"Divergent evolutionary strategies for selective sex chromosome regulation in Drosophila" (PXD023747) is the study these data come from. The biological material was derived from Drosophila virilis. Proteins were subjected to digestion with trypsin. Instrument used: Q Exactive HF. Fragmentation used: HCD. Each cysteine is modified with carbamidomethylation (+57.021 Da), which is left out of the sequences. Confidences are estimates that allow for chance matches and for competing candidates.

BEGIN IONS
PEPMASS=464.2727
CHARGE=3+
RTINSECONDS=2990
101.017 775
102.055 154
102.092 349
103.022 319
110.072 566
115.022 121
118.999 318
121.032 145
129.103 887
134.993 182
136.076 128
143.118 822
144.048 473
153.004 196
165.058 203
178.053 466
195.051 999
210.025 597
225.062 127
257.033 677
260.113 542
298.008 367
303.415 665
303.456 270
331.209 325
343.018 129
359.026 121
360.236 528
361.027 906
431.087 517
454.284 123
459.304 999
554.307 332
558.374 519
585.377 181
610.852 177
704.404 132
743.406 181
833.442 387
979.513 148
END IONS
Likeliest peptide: GLLKEYEVVGRK
Est. probability: 99%
Matched intensity: 32%
Bonds covered: 7 of 11
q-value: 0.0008
Neutral mass: 1389.796 Da
What each peak is: 360.236: y3+, 459.304: y4+, 558.374: y5+, 979.513: y8+, 554.307: y9++, 610.852: y10++, 704.404: b6+, 833.442: b7+, 129.103: y1-H2O+, 143.118: a2+, 102.055: imm(E), 136.076: imm(Y)